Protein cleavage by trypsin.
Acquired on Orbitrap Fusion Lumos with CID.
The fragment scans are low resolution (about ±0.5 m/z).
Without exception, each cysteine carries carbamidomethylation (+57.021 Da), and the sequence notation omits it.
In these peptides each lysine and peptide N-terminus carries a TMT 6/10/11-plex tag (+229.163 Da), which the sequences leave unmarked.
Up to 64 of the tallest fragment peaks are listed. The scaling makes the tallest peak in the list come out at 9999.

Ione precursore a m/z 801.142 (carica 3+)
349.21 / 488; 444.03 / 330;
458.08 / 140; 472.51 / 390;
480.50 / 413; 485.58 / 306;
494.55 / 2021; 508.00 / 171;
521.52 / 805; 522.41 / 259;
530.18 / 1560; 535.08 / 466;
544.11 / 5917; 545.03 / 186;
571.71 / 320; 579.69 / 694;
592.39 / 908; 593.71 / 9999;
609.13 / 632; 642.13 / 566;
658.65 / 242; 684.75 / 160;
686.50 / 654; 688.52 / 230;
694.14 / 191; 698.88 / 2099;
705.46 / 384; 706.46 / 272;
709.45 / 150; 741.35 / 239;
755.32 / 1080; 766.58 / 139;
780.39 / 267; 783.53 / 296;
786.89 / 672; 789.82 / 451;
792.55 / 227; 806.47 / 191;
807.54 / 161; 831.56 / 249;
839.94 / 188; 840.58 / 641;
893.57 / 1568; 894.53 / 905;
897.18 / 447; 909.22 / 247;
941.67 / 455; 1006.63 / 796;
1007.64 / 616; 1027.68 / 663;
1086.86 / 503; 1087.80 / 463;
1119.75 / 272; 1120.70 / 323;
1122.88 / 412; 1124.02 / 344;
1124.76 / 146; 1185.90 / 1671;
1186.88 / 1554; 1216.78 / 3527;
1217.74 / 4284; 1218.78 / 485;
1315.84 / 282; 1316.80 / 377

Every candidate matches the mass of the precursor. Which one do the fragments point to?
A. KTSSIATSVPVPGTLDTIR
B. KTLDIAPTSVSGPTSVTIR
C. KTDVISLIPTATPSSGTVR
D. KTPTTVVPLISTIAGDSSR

D fits best. Ion matches (b and y): 3 for A, 4 for B, 6 for C and 22 for D.

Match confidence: 99%
Assigned peaks: 593.71 b_7++, 544.11 b_6++, 1216.78 y_12, 698.88 b_9++ or y_14-H2O++, 494.55 b_5++, 1185.90 b_7, 893.57 y_9, 1186.88 b_7 isotope, 755.32 b_10++, 592.39 y_6, 894.53 y_9 isotope, 521.52 y_5, 1006.63 y_10, 609.13 y_12++, 1007.64 y_10 isotope, 642.13 b_8++, 1086.86 b_6, 349.21 y_3, 705.46 y_7, 444.03 b_4++, 1315.84 y_13, 1119.75 y_11, 522.41 y_5 isotope, 658.65 y_13++, 806.47 y_8